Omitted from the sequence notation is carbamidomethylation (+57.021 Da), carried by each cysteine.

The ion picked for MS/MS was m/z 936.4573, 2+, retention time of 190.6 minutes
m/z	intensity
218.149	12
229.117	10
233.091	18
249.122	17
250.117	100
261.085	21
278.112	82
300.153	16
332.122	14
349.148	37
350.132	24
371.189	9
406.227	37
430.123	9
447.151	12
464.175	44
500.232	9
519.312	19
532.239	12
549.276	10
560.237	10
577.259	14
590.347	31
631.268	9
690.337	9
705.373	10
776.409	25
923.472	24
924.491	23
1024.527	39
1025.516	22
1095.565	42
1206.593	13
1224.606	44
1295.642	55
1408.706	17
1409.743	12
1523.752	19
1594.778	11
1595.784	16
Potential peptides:
1. NYADLAEATFADALSTAK - firm, 99%
Mods: none
Molecular formula: C82H126N20O30
Precursor mass error: +2.8 ppm
Share of listed intensity explained: 85%
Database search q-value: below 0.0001
Protein: Insulin-cleaving metalloproteinase outer membrane protein (icmP, Q9HW32)
Location: 61-78
Taxon: Pseudomonas aeruginosa
Order not fixed by the main ion series: N1-Y2, S15-T16, A17-K18
Annotation: a2 at 250.117 | b2 at 278.112 | y13 at 1295.642 | y12 at 1224.606 | b4 at 464.175 | y11 at 1095.565 | y10 at 1024.527 | b3 at 349.148 | y4 at 406.227 | y6 at 590.347 | y8 at 776.409 | y9 at 923.472 | int. YAD at 350.132 | b2-NH3 at 261.085 | y15 at 1523.752 | y5 at 519.312 | int. TF at 249.122 | y16 13C at 1595.784 | int. ADL at 300.153 | b5 at 577.259 | b3-NH3 at 332.122 | y12-H2O at 1206.593 | y2 at 218.149 | b4-NH3 at 447.151 | y16 at 1594.778 | int. DL at 229.117 | y7 at 705.373 | b5-NH3 at 560.237 | b6-NH3 at 631.268 | int. ADLA at 371.189

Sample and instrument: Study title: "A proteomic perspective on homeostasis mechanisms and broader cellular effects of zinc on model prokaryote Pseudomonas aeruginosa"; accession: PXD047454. Material from Pseudomonas aeruginosa PAO1 was analysed. Experimental condition: material: cells; medium: M9 minimal medium; time: 16 h (mid-log phase). For digestion, trypsin was used. Source instrument: Q Exactive.